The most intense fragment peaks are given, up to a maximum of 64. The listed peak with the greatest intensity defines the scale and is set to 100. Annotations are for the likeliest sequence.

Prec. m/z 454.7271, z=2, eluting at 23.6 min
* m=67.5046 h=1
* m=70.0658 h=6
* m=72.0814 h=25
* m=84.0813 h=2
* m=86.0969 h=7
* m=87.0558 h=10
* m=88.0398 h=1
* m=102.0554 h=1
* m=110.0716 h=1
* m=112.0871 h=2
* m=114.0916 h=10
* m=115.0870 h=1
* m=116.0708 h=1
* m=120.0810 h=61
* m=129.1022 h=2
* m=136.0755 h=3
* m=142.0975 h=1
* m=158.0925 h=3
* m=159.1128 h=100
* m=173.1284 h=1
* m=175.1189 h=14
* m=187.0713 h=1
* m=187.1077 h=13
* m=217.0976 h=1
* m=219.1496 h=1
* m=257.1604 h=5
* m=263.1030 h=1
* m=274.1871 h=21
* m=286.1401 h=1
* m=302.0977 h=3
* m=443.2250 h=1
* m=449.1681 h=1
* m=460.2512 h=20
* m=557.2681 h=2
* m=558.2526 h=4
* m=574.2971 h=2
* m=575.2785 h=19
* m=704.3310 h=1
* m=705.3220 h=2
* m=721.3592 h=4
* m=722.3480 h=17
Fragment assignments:
y1: 175.1189
y2: 274.1871
y4: 460.2512
y5: 575.2785
y6: 722.3480
b2: 187.1077
y1-NH3: 158.0925
y2-NH3: 257.1604
y4-NH3: 443.2250
y5-H2O: 557.2681
y5-NH3: 558.2526
y6-H2O: 704.3310
y6-NH3: 705.3220
a2: 159.1128
int GE: 187.0713
int FN(deam): 263.1030
int GEV: 286.1401
int N(deam)GE: 302.0977
int FN(deam)GE: 449.1681
immonium V: 72.0814
immonium E: 102.0554
immonium R-NH3: 112.0871
immonium F: 120.0810
Candidate sequences:
1) SVFN(deam)GEVR - 25%
2) other - 75%

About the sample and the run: The peptides result from digestion with trypsin. Ions fragmented via HCD.